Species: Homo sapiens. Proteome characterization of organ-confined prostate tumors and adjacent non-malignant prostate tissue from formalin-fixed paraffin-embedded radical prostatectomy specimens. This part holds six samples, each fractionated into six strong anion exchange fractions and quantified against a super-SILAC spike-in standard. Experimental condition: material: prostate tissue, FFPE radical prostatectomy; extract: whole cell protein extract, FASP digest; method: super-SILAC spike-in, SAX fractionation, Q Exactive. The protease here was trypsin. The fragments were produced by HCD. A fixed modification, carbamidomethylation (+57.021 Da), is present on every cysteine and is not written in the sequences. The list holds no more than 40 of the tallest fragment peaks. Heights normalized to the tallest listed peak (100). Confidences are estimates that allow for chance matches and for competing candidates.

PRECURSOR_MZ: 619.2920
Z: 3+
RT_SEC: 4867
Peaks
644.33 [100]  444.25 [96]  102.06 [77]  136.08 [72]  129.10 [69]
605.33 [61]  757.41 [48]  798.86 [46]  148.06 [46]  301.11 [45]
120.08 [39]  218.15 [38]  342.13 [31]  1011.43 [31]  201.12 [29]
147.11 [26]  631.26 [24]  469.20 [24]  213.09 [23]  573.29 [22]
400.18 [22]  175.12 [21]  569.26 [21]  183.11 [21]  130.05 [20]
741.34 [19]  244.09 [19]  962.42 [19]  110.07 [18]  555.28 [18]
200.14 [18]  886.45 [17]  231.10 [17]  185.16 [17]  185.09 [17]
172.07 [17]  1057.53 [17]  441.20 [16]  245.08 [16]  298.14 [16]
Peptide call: ETEVGDPAGNELAEPEAK (very strong, 99%)
Elemental formula: C77H122N20O33
Precursor error: +3.2 ppm
Bond coverage: 9 of 17
Precursor neutral mass: 1854.854 Da
Order taken from the database: E1-T2, E3-D6, P7-N10, P15-E16
Peaks accounted for: a1 (102.06), y1-18 (129.10), y1 (147.11), GN internal (172.07), y2-18 (200.14), y2-17 (201.12), b2-18 (213.09), y2 (218.15), b2 (231.10), NE internal (244.09), AEP internal (298.14), GNE internal (301.11), b3-18 (342.13), b4-18 (441.20), y4 (444.25), PAGNE internal (469.20), y5-18 (555.28), y5 (573.29), b6 (631.26), y6 (644.33), y7 (757.41), y8 (886.45)